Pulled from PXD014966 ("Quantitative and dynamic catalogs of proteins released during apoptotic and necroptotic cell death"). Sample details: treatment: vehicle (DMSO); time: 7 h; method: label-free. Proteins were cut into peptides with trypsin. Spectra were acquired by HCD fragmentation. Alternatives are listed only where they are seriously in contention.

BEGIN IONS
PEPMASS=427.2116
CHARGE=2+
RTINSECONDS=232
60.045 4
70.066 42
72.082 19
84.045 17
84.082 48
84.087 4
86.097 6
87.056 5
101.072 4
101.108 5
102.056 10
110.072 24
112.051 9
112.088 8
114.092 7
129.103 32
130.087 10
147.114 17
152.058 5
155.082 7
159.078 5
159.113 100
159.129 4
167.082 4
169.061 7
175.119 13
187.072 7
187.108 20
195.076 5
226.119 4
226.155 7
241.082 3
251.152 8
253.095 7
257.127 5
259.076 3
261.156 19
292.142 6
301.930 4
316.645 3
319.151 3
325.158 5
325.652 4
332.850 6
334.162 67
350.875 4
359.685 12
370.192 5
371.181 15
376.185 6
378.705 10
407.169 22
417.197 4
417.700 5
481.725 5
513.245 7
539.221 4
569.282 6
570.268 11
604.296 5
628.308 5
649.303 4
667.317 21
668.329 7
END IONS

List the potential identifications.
{"SVPGHDNK": "99%"}

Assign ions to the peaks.
147.114: y1
261.156: y2
376.185: y3
513.245: y4
257.127: y4 2+
570.268: y5
667.317: y6
334.162: y6 2+
187.108: b2
129.103: y1-H2O
130.087: y1-NH3
649.303: y6-H2O
325.158: y6-H2O 2+
325.652: y6-NH3 2+
60.045: a1
159.113: a2
155.082: int. PG
253.095: int. HD
292.142: int. PGH
407.169: int. PGHD
70.066: imm P
72.082: imm V
84.082: imm K-NH3
87.056: imm N
101.108: imm K
110.072: imm H

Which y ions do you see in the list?
y1, y2, y3, y4, y5 and y6.